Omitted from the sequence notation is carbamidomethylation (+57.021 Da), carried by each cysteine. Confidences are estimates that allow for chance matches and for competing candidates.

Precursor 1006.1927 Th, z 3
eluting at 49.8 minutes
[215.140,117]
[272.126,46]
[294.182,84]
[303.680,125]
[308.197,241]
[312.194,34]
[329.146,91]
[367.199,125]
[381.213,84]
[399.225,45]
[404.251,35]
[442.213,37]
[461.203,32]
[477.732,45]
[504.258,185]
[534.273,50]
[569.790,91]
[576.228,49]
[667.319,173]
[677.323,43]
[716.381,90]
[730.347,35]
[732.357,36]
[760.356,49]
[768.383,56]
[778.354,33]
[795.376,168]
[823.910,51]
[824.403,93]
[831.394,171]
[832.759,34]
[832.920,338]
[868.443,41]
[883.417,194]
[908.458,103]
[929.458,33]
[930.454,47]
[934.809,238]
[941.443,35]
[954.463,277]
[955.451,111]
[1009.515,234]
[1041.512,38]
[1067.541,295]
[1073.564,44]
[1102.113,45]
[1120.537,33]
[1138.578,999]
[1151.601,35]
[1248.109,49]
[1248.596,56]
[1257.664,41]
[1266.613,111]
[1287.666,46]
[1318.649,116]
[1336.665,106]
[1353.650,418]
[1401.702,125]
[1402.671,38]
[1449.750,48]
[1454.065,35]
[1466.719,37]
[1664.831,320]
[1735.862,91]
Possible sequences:
#1 TLPPLPYAEDALAPTISQETIQYHYGK, 0.99
PTMs: none | Elemental formula: C139H210N32O43 | Calculated mass: 3015.5230 Da | Neutral mass: 3015.556 Da
Assigned peaks:
215.140 → b2
294.182 → b3-H2O
308.197 → internal-LPP
312.194 → b3
367.199 → y3
399.225 → internal-PTIS
461.203 → internal-PYAE
504.258 → y4
569.790 → y9^2+
576.228 → internal-PYAED
667.319 → y5
677.323 → y11^2+
778.354 → y6-NH3
795.376 → y6
823.910 → y14-H2O^2+
824.403 → y14-NH3^2+
832.920 → y14^2+
868.443 → y15^2+
908.458 → y7
934.809 → y25^3+
1009.515 → y8
1120.537 → y9-H2O
1248.109 → y22^2+
1248.596 → y10-H2O
1266.613 → y10
1353.650 → y11
1401.702 → y25^2+
1449.750 → b14
1466.719 → y12
1664.831 → y14
1735.862 → y15

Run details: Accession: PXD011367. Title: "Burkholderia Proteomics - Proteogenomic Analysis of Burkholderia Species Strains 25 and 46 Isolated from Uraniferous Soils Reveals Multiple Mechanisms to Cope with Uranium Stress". The sample was prepared from Burkholderia sp. H5.7(2011). Sample conditions: strain: SRS-46; genome: SAMN08567954; material: cells; treatment: uranyl nitrate; dose: 1000 µM uranium; time: 1 day; medium: 4 M medium with 0.04% yeast extract. The protein sample was treated with trypsin for digestion. The spectra were recorded on Q Exactive.